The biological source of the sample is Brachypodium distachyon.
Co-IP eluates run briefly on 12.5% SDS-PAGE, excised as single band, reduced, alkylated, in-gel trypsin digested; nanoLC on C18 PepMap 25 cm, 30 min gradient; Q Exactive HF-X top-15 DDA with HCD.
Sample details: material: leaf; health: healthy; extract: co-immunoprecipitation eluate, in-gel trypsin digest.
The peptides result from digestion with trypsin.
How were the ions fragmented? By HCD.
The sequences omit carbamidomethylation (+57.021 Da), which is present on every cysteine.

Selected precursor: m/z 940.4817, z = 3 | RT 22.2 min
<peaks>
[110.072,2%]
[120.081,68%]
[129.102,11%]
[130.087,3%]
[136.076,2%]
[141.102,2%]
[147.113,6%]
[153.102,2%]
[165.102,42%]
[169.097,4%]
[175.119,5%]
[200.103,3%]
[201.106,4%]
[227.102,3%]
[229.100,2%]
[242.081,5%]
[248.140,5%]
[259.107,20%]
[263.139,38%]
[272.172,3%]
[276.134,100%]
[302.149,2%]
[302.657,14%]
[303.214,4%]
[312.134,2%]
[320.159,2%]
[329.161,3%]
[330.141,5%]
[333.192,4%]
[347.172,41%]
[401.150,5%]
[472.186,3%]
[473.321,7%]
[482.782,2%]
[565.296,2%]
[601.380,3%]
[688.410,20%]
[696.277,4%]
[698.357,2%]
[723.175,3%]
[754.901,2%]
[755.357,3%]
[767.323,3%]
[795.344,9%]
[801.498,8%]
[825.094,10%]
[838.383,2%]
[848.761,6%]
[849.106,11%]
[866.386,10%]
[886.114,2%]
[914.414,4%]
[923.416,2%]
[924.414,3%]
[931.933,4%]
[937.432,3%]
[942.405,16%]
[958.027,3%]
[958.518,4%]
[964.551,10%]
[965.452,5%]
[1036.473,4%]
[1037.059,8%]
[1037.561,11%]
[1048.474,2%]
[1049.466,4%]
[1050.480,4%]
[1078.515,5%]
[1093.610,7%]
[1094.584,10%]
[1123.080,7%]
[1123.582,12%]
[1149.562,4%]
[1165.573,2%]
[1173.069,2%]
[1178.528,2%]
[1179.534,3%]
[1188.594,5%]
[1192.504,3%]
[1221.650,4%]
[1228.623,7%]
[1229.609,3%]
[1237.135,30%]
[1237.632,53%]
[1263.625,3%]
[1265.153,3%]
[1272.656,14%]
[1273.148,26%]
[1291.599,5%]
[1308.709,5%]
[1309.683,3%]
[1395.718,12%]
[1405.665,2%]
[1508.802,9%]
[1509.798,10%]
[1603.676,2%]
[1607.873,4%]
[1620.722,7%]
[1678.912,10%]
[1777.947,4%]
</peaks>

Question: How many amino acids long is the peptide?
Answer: Number of residues: 26.

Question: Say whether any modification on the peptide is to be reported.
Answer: No, nothing to report.

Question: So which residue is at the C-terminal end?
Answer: It is lysine (K).

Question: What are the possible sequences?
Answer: FQAPMGDGTHVAVLSSQEYISQGLRK (secure)

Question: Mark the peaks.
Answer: 147.11 y1; 303.21 y2; 473.32 y4; 601.38 y5; 688.41 y6; 801.50 y7; 964.55 y8; 482.78 y8++; 1093.61 y9; 1221.65 y10; 1308.71 y11; 1395.72 y12; 698.36 y12++; 1508.80 y13; 754.90 y13++; 1607.87 y14; 1678.91 y15; 1777.95 y16; 958.03 y17++; 1037.06 y19++; 1094.58 y20++; 1123.08 y21++; 1188.59 y22++; 1237.14 y23++; 825.09 y23+++; 1272.66 y24++; 848.76 y24+++; 276.13 b2; 347.17 b3; 129.10 y1-H2O; 130.09 y1-NH3; 1228.62 y23-NH3++; 1263.63 y24-H2O++; 259.11 b2-NH3; 329.16 b3-H2O; 330.14 b3-NH3; 248.14 a2; 141.10 int. AP-CO; 169.10 int. AP; 200.10 int. QA; 201.11 int. PM-CO; 229.10 int. PM; 401.15 int. PMGD; 110.07 immonium H; 120.08 immonium F; 136.08 immonium Y; 1037.56 y19++ isotope; 1123.58 y21++ isotope; 1237.63 y23++ isotope; 1273.15 y24++ isotope; 1509.80 y13 isotope